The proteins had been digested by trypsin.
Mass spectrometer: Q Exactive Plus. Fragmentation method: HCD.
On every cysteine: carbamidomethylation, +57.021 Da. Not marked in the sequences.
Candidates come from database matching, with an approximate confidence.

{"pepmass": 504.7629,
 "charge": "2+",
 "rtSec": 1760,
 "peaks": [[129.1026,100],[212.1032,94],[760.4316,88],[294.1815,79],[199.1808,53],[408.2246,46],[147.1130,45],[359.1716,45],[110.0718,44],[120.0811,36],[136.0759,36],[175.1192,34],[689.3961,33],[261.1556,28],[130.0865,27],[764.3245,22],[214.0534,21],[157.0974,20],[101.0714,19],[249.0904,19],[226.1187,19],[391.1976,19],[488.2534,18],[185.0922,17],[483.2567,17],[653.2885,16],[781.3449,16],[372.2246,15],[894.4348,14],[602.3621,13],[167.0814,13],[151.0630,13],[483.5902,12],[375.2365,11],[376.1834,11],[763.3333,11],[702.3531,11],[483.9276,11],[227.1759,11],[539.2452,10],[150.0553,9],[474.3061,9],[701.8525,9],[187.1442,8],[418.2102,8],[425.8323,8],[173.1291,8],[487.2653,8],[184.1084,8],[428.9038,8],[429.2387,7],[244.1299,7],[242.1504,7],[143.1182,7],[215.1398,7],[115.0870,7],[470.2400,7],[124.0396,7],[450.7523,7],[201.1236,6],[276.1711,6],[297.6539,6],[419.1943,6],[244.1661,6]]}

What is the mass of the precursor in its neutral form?
The calculation (m/z − 1.00728) × 2 returns 1007.511 Da.

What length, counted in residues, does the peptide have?
Length: 9 residues.

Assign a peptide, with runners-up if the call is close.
{"TM[+15.9949]ASQVSIR": "good"}

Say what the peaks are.
760.4316 = y7 | 175.1192 = y1 | 689.3961 = y6 | 101.0714 = immonium Q | 249.0904 = b2 | 185.0922 = b2-CH4SO | 602.3621 = y5 | 375.2365 = y3 | 474.3061 = y4
Probably mixed in: ILQNYDNK [z=2] - 147.1130 = y1 | 227.1759 = b2 | 261.1556 = y2 | 376.1834 = y3 | 539.2452 = y4 | 653.2885 = y5 | 781.3449 = y6 | 894.4348 = y7